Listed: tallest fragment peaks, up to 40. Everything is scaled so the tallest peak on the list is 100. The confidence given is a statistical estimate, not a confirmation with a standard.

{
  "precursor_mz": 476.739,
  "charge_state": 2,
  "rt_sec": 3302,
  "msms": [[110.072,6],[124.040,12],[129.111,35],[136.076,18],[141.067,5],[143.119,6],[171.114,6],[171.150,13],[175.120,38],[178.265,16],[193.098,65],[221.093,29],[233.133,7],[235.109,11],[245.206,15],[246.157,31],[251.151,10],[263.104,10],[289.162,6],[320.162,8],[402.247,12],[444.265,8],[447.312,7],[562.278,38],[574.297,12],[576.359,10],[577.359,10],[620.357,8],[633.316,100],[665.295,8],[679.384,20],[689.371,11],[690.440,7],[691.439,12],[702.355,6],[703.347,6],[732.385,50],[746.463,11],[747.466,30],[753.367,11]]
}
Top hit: GYVAC[+57.0215]LNR (99%)
Elemental formula: C40H65N13O12S
Theoretical neutral mass: 951.4596 Da
Intensity explained: 52%
Bond coverage: 6 of 7
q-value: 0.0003
Source protein: Hypothetical conserved protein (RHE_CH02706, Q2K6Q9)
Residues: 12-19
Species: Rhizobium etli
Precursor neutral mass: 951.463 Da
Fragment matches: 633.316: y5, 193.098: a2, 732.385: y6, 562.278: y4, 175.120: y1, 221.093: b2, 136.076: Y immonium, 402.247: y3, 320.162: b3, 171.114: int(VA), 289.162: y2, 143.119: int(VA-CO)

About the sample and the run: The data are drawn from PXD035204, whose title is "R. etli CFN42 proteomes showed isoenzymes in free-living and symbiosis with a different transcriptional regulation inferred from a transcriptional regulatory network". Derived from Rhizobium etli CFN 42. Sample conditions: strain: CFN42; material: bacteroids from root nodules; setting: symbiosis with Phaseolus vulgaris; time: 18 days post-inoculation. The enzyme used for digestion was trypsin. The spectra come from LTQ, and fragmentation was by HCD.